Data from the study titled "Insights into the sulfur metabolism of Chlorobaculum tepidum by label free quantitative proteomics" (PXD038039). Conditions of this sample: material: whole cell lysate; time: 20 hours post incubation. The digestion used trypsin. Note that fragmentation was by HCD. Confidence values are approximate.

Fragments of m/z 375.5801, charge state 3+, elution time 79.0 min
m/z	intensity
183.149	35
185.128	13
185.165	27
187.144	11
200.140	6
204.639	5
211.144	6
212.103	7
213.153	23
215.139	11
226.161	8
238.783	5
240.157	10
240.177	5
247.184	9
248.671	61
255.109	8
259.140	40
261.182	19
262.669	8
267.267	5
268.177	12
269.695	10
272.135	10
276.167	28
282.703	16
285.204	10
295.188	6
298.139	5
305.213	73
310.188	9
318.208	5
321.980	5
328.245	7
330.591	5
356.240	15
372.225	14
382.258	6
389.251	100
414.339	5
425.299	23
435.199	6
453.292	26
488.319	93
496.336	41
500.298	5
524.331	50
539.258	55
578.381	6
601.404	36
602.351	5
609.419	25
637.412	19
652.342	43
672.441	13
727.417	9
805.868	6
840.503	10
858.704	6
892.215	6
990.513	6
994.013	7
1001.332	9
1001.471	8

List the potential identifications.
RKPAALVLTR
Certainty: very strong

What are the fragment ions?
y2-NH3 at 259.140, b5 2+ at 262.669, b2-NH3 at 268.177, y2 at 276.167, b2 at 285.204, y3-NH3 at 372.225, b3 at 382.258, y3 at 389.251, a4 at 425.299, b4 at 453.292, y4 at 488.319, a5 at 496.336, b5 at 524.331, y5 at 601.404, a6 at 609.419, b6 at 637.412, y6 at 672.441

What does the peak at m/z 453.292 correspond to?
Peak m/z 453.292 -> b4: the first 4 residues (RKPA), charge 1+.